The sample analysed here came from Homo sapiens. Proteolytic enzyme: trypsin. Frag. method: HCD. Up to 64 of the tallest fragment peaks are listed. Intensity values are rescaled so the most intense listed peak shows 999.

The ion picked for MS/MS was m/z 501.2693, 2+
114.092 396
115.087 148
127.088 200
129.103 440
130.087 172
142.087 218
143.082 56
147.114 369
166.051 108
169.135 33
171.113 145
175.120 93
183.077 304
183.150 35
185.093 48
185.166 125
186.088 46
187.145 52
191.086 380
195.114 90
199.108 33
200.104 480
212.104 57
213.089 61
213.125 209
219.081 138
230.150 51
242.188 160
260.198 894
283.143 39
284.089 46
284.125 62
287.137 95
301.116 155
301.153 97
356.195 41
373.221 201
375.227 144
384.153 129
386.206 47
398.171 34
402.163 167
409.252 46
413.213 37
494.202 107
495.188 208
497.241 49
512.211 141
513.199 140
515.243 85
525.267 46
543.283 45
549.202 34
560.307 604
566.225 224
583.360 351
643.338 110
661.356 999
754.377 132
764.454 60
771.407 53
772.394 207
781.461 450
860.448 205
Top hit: (ac)-VAQTGQDLK (99%)
Modified residues: acetylation on the N-terminus
Calculated monoisotopic mass: 1000.5189 Da
Precursor error: +5.1 ppm
Explained intensity: 58%
Bonds covered: 7 of 8
Protein: Translation initiation factor eIF2B subunit alpha (EIF2B1, Q14232)
Position in protein: 259-267
Species: Homo sapiens
Annotated peaks:
114.09: a1
129.10: y1-H2O
130.09: y1-NH3
142.09: b1
147.11: y1
186.09: internal GQ
195.11: b2-H2O
200.10: internal AQ
213.13: b2
242.19: y2-H2O
260.20: y2
283.14: internal AQT-H2O
287.14: internal QTG
301.12: internal GQD
301.15: internal AQT
375.23: y3
386.21: y7-H2O²⁺
402.16: internal TGQD
543.28: y5-NH3
560.31: y5
643.34: y6-H2O
661.36: y6
771.41: y7-H2O
772.39: y7-NH3
860.45: y8